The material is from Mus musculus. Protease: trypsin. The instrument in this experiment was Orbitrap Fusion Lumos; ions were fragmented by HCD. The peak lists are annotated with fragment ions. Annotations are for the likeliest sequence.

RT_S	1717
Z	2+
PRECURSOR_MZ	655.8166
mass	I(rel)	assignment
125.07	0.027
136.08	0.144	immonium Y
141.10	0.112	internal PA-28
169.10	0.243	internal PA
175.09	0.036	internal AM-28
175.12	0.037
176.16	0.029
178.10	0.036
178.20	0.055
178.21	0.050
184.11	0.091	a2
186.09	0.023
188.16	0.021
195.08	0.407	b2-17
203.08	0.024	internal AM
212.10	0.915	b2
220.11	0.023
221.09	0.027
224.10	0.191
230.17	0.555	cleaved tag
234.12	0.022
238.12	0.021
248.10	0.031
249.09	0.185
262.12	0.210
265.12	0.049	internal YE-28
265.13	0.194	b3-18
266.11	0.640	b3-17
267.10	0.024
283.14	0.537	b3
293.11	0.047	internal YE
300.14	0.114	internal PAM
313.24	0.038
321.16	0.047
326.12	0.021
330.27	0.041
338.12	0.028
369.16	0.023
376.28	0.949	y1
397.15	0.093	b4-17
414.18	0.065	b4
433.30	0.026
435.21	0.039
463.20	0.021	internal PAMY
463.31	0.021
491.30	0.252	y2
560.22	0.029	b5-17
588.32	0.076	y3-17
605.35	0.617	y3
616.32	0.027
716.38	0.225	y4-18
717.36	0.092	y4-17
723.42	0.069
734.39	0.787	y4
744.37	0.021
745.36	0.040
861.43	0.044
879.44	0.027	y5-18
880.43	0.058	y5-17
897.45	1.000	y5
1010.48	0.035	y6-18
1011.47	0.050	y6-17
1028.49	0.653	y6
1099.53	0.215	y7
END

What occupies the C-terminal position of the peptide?
Lysine (K).

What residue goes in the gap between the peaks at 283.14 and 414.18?
The gap equals 131.04 and corresponds to methionine (M), which has a residue mass of 131.04.

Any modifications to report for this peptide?
Reportable modification: yes; a TMT 6/10/11-plex tag on K9.

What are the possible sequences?
NPAMYENDK(+229.16)
Posterior probability: 0.99
Close rivals: none found

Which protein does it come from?
Cytochrome b-c1 complex subunit 8 (Uqcrq, Q9CQ69), residues 74 to 82.

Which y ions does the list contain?
y1, y2, y3, y4, y5, y6 and y7.

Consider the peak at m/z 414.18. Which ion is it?
m/z 414.18 is identified as b4, representing the first 4 residues (NPAM), charge 1+.